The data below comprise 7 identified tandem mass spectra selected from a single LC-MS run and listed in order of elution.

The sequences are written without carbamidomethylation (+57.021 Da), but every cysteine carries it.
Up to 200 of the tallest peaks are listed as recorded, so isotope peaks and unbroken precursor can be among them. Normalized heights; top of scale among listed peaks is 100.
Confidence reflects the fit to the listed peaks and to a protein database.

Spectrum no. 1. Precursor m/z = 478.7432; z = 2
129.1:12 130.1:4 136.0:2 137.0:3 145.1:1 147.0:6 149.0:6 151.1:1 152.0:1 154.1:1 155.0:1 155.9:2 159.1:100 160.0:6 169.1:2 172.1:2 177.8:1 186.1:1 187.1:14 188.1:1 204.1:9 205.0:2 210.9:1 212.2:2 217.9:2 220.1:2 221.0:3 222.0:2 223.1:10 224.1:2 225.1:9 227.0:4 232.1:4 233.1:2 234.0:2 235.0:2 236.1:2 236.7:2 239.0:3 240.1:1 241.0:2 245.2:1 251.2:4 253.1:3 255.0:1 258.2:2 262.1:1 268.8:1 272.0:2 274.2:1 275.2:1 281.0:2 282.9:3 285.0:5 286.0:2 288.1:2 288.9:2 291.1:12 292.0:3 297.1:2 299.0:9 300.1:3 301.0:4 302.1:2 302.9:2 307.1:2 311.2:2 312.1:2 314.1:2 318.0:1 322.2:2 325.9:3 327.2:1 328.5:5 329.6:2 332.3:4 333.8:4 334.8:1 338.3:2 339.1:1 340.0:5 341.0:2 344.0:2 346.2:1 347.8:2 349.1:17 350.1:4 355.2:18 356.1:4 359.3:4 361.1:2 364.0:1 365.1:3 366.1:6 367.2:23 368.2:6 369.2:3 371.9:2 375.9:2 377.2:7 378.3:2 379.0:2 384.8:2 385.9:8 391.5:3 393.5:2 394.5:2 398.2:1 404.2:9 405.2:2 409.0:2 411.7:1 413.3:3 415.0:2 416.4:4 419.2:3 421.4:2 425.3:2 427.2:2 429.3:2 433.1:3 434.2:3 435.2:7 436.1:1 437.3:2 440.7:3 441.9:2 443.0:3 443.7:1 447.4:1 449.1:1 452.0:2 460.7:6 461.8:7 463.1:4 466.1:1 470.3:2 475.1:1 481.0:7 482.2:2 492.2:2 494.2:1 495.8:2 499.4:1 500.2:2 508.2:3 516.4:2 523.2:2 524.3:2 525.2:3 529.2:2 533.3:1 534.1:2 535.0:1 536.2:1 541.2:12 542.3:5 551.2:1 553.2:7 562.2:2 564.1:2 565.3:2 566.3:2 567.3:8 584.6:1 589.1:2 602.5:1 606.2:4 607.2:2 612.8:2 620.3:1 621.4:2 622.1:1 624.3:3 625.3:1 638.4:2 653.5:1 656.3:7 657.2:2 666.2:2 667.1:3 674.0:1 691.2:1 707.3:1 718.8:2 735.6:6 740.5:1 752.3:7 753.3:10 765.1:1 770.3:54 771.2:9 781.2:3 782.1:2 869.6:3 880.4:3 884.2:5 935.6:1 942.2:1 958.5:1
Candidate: SVNDHLSGK
Confidence in the match: 99%
Ion assignments:
m/z 129.1: y1-18
m/z 147.0: y1
m/z 159.1: a2
m/z 187.1: b2
m/z 204.1: y2
m/z 291.1: y3
m/z 301.0: b3
m/z 385.9: y7(2+)
m/z 404.2: y4
m/z 405.2: y4 M+1
m/z 541.2: y5
m/z 542.3: y5 M+1
m/z 553.2: b5
m/z 656.3: y6
m/z 657.2: y6 M+1
m/z 666.2: b6
m/z 752.3: y7-18
m/z 753.3: b7
m/z 770.3: y7
m/z 771.2: y7 M+1

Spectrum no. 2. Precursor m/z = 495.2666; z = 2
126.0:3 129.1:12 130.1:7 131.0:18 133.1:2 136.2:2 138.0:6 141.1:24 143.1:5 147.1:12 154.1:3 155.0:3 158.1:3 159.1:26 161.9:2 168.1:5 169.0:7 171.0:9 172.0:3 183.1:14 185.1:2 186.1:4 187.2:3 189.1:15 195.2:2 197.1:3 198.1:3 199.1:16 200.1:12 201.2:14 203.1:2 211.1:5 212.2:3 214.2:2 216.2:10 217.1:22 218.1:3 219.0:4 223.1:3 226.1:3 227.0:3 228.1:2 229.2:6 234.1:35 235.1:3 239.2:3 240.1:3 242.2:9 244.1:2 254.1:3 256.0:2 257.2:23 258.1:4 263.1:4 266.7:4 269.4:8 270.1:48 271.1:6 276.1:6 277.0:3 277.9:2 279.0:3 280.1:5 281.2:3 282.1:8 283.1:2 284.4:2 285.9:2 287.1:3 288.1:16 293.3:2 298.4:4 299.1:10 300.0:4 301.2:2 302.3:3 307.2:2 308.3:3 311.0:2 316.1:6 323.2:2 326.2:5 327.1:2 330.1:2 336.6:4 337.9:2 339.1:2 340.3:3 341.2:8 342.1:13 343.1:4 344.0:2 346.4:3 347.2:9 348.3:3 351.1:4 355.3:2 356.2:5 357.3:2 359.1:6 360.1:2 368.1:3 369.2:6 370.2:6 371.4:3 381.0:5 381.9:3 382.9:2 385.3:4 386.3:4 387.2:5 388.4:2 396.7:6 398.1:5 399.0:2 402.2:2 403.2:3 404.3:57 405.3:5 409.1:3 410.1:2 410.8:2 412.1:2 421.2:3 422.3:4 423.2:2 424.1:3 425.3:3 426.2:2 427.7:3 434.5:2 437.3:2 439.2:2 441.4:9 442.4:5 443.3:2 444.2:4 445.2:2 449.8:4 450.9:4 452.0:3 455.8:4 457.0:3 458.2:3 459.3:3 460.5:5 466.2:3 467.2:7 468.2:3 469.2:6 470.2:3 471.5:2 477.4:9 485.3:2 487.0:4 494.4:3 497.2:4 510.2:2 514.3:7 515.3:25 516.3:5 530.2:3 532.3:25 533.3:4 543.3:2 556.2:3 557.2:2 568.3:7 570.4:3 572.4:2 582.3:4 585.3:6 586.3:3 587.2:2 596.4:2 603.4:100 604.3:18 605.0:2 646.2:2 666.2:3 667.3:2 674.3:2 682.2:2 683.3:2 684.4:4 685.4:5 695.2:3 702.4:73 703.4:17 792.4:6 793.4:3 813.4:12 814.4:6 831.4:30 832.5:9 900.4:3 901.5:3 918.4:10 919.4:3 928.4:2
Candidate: ASEVAQGLSK
Confidence in the match: 99%
Ion assignments:
m/z 129.1: y1-18
m/z 131.0: a2
m/z 141.1: b2-18
m/z 147.1: y1
m/z 159.1: b2
m/z 216.2: y2-18
m/z 217.1: y2-17
m/z 234.1: y2
m/z 270.1: b3-18
m/z 288.1: b3
m/z 347.2: y3
m/z 369.2: b4-18
m/z 404.3: y4
m/z 405.3: y4 M+1
m/z 515.3: y5-17
m/z 516.3: y5-17 M+1
m/z 532.3: y5
m/z 533.3: y5 M+1
m/z 603.4: y6
m/z 604.3: y6 M+1
m/z 702.4: y7
m/z 703.4: y7 M+1
m/z 831.4: y8
m/z 832.5: y8 M+1
m/z 918.4: y9
m/z 919.4: y9 M+1

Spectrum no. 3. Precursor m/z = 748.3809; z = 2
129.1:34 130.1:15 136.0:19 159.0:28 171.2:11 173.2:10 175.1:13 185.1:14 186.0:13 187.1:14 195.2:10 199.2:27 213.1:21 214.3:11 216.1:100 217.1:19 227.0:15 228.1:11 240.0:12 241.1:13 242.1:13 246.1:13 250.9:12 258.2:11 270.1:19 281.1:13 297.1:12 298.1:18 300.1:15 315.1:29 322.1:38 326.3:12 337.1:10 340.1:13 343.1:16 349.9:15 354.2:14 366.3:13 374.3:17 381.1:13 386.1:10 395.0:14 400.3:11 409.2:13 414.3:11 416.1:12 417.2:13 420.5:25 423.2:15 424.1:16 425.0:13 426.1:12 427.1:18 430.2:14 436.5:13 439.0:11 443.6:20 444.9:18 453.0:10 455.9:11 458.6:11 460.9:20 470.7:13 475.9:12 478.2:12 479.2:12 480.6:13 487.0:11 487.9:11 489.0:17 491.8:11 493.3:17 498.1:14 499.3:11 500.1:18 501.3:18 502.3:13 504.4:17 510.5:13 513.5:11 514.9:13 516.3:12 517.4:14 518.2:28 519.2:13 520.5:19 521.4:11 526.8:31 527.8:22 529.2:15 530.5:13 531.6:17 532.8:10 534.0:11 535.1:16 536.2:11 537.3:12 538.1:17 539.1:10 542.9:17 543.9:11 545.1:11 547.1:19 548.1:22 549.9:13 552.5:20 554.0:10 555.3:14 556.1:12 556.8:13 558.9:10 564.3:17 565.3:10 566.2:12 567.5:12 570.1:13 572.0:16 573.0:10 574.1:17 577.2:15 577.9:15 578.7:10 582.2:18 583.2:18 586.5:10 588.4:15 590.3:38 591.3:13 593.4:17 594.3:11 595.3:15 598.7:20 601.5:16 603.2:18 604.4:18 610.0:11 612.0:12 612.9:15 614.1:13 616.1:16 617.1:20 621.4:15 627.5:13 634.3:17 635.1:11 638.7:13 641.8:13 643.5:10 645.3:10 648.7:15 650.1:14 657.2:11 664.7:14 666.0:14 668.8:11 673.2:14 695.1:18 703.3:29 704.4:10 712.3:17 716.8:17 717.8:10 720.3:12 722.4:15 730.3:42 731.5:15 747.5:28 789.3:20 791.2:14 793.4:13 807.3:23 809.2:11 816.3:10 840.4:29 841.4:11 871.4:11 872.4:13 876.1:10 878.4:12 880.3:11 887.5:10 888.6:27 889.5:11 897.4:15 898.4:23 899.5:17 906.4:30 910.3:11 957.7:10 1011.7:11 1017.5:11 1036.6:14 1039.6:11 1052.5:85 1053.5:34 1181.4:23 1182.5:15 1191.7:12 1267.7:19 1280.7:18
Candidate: TNVEPDHIASWVK
Confidence in the match: 99%
Ion assignments:
m/z 129.1: y1-18
m/z 159.0: W immonium
m/z 216.1: b2
m/z 246.1: y2
m/z 297.1: b3-18
m/z 298.1: b3-17
m/z 315.1: b3
m/z 427.1: b4-17
m/z 526.8: y9(2+)
m/z 590.3: y5
m/z 591.3: y5 M+1
m/z 703.3: y6
m/z 704.4: y6 M+1
m/z 793.4: b7
m/z 840.4: y7
m/z 841.4: y7 M+1
m/z 906.4: b8
m/z 1052.5: y9
m/z 1053.5: y9 M+1
m/z 1181.4: y10
m/z 1182.5: y10 M+1
m/z 1280.7: y11

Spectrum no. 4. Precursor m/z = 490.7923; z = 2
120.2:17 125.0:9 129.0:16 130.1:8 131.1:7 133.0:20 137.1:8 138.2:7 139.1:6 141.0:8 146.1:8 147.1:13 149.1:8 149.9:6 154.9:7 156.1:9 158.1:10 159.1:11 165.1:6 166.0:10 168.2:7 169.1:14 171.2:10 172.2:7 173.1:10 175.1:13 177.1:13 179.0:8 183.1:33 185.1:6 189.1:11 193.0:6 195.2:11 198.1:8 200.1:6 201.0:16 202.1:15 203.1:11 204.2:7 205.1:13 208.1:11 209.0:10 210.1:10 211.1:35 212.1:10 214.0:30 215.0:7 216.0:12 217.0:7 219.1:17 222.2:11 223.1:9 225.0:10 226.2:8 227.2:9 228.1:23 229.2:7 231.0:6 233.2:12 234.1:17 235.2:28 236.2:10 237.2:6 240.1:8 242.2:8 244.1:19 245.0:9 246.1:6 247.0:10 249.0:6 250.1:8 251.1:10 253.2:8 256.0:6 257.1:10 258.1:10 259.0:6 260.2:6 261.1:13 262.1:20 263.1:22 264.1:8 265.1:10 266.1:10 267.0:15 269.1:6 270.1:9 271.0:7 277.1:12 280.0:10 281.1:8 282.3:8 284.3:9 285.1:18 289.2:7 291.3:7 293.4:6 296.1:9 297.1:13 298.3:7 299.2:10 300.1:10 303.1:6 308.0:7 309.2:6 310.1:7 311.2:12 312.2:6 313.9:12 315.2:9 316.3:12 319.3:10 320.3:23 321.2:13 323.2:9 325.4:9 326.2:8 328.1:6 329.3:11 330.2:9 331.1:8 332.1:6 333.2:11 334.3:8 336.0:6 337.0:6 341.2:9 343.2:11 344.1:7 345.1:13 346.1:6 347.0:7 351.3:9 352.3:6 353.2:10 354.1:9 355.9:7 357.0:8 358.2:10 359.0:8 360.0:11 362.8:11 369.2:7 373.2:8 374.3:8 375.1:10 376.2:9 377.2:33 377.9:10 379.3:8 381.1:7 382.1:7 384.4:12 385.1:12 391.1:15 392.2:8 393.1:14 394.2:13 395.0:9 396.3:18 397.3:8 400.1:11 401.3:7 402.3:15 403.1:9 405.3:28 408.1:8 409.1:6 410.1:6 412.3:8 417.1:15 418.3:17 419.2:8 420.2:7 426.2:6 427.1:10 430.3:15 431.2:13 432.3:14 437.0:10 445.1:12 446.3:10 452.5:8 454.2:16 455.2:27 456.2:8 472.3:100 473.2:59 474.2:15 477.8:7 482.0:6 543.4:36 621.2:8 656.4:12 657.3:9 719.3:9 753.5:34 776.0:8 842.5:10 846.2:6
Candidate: INPLAPLDK
Confidence in the match: 99%
Ion assignments:
m/z 147.1: y1
m/z 200.1: a2
m/z 211.1: b2-17
m/z 228.1: b2
m/z 262.1: y2
m/z 375.1: y3
m/z 377.2: y7(2+)
m/z 472.3: y4
m/z 543.4: y5
m/z 656.4: y6
m/z 753.5: y7

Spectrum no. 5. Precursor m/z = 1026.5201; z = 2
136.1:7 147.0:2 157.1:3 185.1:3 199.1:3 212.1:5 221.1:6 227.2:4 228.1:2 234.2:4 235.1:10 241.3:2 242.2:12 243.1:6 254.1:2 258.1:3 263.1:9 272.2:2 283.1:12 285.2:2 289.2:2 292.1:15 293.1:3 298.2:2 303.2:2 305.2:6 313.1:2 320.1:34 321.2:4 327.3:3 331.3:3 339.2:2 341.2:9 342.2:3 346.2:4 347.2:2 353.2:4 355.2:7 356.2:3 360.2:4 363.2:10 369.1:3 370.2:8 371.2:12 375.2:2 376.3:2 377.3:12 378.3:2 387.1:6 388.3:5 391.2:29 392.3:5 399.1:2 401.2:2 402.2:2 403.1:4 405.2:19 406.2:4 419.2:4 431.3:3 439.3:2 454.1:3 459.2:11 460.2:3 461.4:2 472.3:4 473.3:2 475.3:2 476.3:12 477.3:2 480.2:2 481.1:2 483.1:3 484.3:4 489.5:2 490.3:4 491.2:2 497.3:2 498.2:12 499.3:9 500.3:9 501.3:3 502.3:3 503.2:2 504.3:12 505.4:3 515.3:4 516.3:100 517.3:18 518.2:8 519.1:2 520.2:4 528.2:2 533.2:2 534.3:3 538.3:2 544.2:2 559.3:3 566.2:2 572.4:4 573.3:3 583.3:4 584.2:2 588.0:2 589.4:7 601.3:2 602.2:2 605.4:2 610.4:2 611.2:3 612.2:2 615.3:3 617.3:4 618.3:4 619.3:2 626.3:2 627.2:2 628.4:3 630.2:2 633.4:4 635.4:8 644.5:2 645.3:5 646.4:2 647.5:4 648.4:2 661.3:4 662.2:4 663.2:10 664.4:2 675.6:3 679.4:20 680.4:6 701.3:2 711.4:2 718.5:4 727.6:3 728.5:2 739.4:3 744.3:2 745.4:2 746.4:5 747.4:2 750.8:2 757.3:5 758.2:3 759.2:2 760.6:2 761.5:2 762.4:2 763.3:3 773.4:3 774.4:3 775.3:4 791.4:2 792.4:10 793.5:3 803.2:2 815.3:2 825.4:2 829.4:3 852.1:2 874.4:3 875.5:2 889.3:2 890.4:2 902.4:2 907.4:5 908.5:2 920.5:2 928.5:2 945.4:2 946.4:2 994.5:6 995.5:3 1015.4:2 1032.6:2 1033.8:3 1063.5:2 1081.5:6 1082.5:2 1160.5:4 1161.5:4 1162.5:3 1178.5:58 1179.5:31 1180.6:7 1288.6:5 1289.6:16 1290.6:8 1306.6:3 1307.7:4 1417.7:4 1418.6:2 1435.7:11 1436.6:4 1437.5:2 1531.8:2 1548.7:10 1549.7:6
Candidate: VYGAILEQPSSDLYPNASK
Confidence in the match: 99%
Ion assignments:
m/z 136.1: Y immonium
m/z 234.2: y2
m/z 235.1: a2
m/z 263.1: b2
m/z 292.1: a3
m/z 305.2: y3
m/z 320.1: b3
m/z 363.2: a4
m/z 391.2: b4
m/z 392.3: b4 M+1
m/z 401.2: y4-18
m/z 419.2: y4
m/z 476.3: a5
m/z 498.2: y5-18 or y9(2+)
m/z 504.3: b5
m/z 505.4: b5 M+1
m/z 516.3: y5
m/z 517.3: y5 M+1
m/z 589.4: a6
m/z 617.3: b6
m/z 661.3: y6-18
m/z 679.4: y6
m/z 680.4: y6 M+1
m/z 746.4: b7
m/z 747.4: b7 M+1
m/z 774.4: y7-18
m/z 792.4: y7
m/z 793.5: y7 M+1
m/z 874.4: b8
m/z 875.5: b8 M+1
m/z 907.4: y8
m/z 908.5: y8 M+1
m/z 994.5: y9
m/z 995.5: y9 M+1
m/z 1081.5: y10
m/z 1082.5: y10 M+1
m/z 1160.5: y11-18
m/z 1178.5: y11
m/z 1179.5: y11 M+1
m/z 1288.6: y12-18
m/z 1289.6: y12-17
m/z 1290.6: y12-17 M+1
m/z 1306.6: y12
m/z 1417.7: y13-18
m/z 1435.7: y13
m/z 1436.6: y13 M+1
m/z 1531.8: y14-17
m/z 1548.7: y14
m/z 1549.7: y14 M+1

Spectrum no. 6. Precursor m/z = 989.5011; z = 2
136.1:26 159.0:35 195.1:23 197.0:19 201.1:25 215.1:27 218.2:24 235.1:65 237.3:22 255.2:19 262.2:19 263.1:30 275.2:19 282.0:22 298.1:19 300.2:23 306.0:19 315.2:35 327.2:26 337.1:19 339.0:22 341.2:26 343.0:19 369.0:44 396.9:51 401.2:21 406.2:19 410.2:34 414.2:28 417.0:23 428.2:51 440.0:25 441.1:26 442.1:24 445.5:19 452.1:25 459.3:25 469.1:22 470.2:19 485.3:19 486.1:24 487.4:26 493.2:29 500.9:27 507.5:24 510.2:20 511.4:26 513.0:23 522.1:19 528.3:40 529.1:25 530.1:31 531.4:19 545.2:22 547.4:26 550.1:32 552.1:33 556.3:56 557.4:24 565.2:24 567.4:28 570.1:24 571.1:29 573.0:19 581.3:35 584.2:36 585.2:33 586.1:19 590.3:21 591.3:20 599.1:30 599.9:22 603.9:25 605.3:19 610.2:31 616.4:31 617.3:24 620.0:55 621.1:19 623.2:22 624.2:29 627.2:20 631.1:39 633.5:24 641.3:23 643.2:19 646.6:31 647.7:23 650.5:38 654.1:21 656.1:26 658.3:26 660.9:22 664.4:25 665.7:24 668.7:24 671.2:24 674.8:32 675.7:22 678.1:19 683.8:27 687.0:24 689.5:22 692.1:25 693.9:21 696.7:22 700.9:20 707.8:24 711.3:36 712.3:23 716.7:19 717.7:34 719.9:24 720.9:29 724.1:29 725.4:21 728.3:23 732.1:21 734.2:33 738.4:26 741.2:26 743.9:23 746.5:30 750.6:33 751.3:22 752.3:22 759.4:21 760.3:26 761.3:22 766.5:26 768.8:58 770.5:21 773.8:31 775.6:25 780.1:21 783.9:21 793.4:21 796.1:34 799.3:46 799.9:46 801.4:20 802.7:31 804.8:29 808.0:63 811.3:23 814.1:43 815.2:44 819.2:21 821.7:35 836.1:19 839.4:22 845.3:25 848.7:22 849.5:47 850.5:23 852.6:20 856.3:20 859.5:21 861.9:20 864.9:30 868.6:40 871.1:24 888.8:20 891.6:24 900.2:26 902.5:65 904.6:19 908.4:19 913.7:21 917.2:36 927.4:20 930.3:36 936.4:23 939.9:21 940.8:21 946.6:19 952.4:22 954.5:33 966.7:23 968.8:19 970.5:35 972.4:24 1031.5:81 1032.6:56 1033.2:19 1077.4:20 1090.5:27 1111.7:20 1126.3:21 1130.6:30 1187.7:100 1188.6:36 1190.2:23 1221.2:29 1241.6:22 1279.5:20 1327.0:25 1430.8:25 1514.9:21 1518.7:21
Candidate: VYTPSDQGVEGSIWQLAK
Confidence in the match: 99%
Ion assignments:
m/z 136.1: Y immonium
m/z 159.0: W immonium
m/z 218.2: y2
m/z 235.1: a2
m/z 263.1: b2
m/z 459.3: y4
m/z 808.0: y15(2+)
m/z 902.5: y8
m/z 1031.5: y9
m/z 1032.6: y9 M+1
m/z 1130.6: y10
m/z 1187.7: y11
m/z 1188.6: y11 M+1
m/z 1430.8: y13

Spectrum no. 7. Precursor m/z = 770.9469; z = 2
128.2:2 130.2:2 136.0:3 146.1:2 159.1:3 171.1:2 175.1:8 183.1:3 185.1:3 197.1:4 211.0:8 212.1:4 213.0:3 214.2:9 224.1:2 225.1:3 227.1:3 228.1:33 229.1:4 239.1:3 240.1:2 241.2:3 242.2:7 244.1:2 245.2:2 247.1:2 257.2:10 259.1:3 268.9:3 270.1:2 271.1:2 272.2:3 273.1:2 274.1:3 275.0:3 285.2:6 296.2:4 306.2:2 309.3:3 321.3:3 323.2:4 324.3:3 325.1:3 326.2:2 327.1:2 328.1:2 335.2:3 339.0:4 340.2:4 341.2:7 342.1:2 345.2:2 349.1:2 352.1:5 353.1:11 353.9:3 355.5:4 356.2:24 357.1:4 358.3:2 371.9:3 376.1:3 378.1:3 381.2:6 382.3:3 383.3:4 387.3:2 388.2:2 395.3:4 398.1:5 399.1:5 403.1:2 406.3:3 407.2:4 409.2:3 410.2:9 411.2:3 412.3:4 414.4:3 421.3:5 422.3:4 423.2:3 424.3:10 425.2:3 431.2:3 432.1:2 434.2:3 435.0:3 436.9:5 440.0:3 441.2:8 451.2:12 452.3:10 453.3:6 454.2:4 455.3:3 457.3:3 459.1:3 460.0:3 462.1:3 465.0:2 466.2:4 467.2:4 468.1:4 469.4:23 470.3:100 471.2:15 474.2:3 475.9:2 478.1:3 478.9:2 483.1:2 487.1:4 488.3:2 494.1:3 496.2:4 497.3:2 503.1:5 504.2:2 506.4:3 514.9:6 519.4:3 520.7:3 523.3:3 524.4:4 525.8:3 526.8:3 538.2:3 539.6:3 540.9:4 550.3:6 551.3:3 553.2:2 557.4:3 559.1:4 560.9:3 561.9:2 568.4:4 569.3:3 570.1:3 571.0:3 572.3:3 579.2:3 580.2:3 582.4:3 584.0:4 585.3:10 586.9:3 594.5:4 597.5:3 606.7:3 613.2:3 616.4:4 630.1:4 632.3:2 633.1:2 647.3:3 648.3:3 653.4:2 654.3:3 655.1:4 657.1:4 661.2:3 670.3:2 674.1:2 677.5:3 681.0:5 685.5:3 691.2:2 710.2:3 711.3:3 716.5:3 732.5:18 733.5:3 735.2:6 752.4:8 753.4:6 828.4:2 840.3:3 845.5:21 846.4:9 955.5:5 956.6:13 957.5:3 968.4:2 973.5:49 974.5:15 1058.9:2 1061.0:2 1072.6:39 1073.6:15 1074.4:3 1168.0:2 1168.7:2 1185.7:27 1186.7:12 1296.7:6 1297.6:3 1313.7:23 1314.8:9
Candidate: VQQLVQLFDPVVR
Confidence in the match: 99%
Ion assignments:
m/z 175.1: y1
m/z 211.0: b2-17
m/z 228.1: b2
m/z 257.2: y2-17
m/z 274.1: y2
m/z 356.2: b3 or y3-17
m/z 451.2: b4-18
m/z 469.4: b4
m/z 470.3: y4
m/z 471.2: y4 M+1
m/z 550.3: b5-18
m/z 585.3: y5
m/z 732.5: y6
m/z 733.5: y6 M+1
m/z 845.5: y7
m/z 846.4: y7 M+1
m/z 955.5: y8-18
m/z 956.6: b8
m/z 957.5: b8 M+1
m/z 973.5: y8
m/z 974.5: y8 M+1
m/z 1072.6: y9
m/z 1073.6: y9 M+1
m/z 1185.7: y10
m/z 1186.7: y10 M+1
m/z 1313.7: y11
m/z 1314.8: y11 M+1

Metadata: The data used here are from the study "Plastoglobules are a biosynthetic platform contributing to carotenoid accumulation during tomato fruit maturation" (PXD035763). The sample analysed here came from Solanum lycopersicum. Plastoglobules isolated by sucrose gradient flotation, acetone precipitated, miST digestion with LysC/trypsin, SCX cleanup, nanoLC-MS/MS on Orbitrap Exploris 480. Experimental condition: strain: Micro-Tom; material: fruit plastoglobules. The proteins were cleaved with trypsin. Run on Orbitrap Exploris 480. The fragment scans are low resolution (about ±0.5 m/z).